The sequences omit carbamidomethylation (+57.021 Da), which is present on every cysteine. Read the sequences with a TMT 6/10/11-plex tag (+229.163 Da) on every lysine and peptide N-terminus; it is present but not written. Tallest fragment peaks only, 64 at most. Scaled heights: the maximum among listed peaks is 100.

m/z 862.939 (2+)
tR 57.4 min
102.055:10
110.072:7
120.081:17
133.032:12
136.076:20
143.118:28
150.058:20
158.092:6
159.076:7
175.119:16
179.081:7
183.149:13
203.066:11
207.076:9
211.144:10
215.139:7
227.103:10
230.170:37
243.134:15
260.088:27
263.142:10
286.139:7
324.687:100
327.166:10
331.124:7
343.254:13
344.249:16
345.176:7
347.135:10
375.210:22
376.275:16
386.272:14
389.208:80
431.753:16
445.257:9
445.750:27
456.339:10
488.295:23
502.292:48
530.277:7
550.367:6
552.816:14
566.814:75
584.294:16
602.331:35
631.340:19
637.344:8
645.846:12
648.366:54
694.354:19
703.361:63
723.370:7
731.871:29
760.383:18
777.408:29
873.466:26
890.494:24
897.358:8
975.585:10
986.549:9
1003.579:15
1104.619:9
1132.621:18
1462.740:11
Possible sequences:
1. RFDEILEASDGIM	0.99
Modifications: only the fixed ones; Molecular formula: C72[13C]4H122N17[15N]O25S; Matched intensity: 56%; Bonds covered: 11 of 12; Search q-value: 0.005; Protein: Pyruvate kinase PKM (Pkm, P52480); Protein positions: 279-291; Cleavage: one end was not made by the enzyme
Fragment matches:
566.81 b7 2+
703.36 b10 2+
648.37 b3
502.29 b6 2+
230.17 cleaved tag
602.33 b8 2+
731.87 b11 2+
777.41 b4
260.09 int SDG
873.47 b5-NH3
890.49 b5
150.06 y1
631.34 b3-NH3
694.35 b10-H2O 2+
760.38 b4-NH3
1132.62 b7
120.08 imm(F)
243.13 int EI
1003.58 b6
386.27 b1
645.85 b9 2+
203.07 int SD
1462.74 b11
975.59 a6
102.06 imm(E)
263.14 y2
1104.62 a7
986.55 b6-NH3
286.14 int DGI
331.12 int ASDG
215.14 int EI-CO
159.08 int AS

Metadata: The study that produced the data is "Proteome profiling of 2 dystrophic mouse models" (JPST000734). The origin of the sample is Mus musculus. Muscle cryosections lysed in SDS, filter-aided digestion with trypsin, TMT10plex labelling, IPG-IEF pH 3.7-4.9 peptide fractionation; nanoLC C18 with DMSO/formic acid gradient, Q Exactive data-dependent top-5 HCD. Experimental condition: strain: C57BL/6 background; material: tibialis anterior muscle; health: mixed: healthy and Duchenne muscular dystrophy models; time: 16 weeks of age; multiplexed genotypes: wild type, mdx, mdx52 (3 mice each); fraction: IEF fraction 08. The enzyme used for digestion was trypsin. Run on Q Exactive, fragmented with HCD.